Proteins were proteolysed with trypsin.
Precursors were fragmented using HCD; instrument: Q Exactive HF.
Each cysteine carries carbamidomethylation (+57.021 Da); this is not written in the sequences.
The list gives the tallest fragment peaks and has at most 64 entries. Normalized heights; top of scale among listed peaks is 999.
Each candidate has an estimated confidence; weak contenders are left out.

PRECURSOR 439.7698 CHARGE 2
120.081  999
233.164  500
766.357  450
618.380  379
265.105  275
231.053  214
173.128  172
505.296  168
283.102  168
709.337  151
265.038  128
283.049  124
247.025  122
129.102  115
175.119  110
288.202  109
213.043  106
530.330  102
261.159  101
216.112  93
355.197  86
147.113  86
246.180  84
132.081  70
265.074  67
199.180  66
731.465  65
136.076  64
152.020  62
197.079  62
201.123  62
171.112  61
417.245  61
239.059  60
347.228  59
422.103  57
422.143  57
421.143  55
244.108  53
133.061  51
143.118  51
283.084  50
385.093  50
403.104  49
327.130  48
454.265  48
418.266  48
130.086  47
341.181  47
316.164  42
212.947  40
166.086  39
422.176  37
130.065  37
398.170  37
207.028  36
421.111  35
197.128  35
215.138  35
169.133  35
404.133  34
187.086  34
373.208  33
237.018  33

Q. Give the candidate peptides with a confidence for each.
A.
1) FLLSATVK - near certain, 99%

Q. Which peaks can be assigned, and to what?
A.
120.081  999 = Imm-F
233.164  500 = a2
766.357  450 = unassigned
618.380  379 = y6
265.105  275 = unassigned
231.053  214 = unassigned
173.128  172 = unassigned
505.296  168 = y5
283.102  168 = unassigned
709.337  151 = unassigned
265.038  128 = unassigned
283.049  124 = unassigned
247.025  122 = unassigned
129.102  115 = y1-18
175.119  110 = unassigned
288.202  109 = unassigned
213.043  106 = unassigned
530.330  102 = unassigned
261.159  101 = b2
216.112  93 = unassigned
355.197  86 = unassigned
147.113  86 = y1
246.180  84 = y2
132.081  70 = unassigned
265.074  67 = unassigned
199.180  66 = unassigned
731.465  65 = y7
136.076  64 = unassigned
152.020  62 = unassigned
197.079  62 = unassigned
201.123  62 = y4-17^2
171.112  61 = unassigned
417.245  61 = unassigned
239.059  60 = unassigned
347.228  59 = y3
422.103  57 = unassigned
422.143  57 = unassigned
421.143  55 = unassigned
244.108  53 = unassigned
133.061  51 = unassigned
143.118  51 = unassigned
283.084  50 = unassigned
385.093  50 = unassigned
403.104  49 = unassigned
327.130  48 = unassigned
454.265  48 = unassigned
418.266  48 = y4
130.086  47 = y1-17
341.181  47 = unassigned
316.164  42 = unassigned
212.947  40 = unassigned
166.086  39 = unassigned
422.176  37 = unassigned
130.065  37 = unassigned
398.170  37 = unassigned
207.028  36 = unassigned
421.111  35 = unassigned
197.128  35 = unassigned
215.138  35 = unassigned
169.133  35 = unassigned
404.133  34 = unassigned
187.086  34 = unassigned
373.208  33 = int. LSAT
237.018  33 = unassigned

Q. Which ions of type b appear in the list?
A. b2.

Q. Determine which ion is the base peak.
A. That's Imm-F at m/z 120.081, in other words the immonium ion of phenylalanine.